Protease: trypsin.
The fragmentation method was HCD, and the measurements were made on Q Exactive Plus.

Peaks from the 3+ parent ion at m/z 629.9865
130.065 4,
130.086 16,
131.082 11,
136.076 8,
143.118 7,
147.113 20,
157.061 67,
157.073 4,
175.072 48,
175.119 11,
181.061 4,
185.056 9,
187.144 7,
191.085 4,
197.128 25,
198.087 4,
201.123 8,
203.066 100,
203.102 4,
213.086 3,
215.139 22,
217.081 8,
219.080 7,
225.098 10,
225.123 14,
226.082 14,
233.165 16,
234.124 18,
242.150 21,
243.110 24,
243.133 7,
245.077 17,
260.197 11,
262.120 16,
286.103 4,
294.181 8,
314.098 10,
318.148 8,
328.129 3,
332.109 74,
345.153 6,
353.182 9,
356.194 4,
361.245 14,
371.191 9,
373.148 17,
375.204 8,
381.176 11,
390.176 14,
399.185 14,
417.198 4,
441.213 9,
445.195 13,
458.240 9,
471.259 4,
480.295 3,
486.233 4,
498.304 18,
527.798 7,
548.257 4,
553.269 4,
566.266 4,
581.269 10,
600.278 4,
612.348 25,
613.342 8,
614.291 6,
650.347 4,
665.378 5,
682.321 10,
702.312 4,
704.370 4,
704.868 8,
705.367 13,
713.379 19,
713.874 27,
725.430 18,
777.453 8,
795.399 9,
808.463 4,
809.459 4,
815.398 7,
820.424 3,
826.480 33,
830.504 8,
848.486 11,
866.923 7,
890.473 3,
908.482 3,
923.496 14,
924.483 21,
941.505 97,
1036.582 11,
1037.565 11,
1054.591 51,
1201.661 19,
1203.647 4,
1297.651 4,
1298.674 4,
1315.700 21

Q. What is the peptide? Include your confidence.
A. SDEIQNFIDTLNHTLK (very strong)

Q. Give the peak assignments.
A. y1-NH3 at 130.09, y1 at 147.11, a2 at 175.07, b2-H2O at 185.06, int(TL-CO) at 187.14, int(TL-H2O) at 197.13, b2 at 203.07, int(TL) at 215.14, int(DT) at 217.08, int(EI-H2O) at 225.12, int(NF-CO) at 234.12, int(IQ) at 242.15, int(QN) at 243.11, int(EI) at 243.13, int(DE) at 245.08, y2 at 260.20, int(NF) at 262.12, b3-H2O at 314.10, b3 at 332.11, int(EIQ-H2O) at 353.18, int(IQN) at 356.19, y3 at 361.25, int(EIQ) at 371.19, int(NFI) at 375.20, int(QNF) at 390.18, a4 at 417.20, b4 at 445.20, y8++ at 471.26, y4-H2O at 480.30, y4 at 498.30, y9++ at 527.80, y5 at 612.35, y12-H2O++ at 713.38, y12-NH3++ at 713.87, y6 at 725.43, y7-H2O at 808.46, y7-NH3 at 809.46, y7 at 826.48, y8-H2O at 923.50, y8-NH3 at 924.48, y8 at 941.51, y9-H2O at 1036.58, y9-NH3 at 1037.57, y9 at 1054.59, y10 at 1201.66, y11-NH3 at 1298.67, y11 at 1315.70

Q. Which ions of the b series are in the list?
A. b2, b3 and b4.

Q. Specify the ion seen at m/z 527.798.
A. m/z 527.798 = y9++; the last 9 residues (IDTLNHTLK), charge 2+.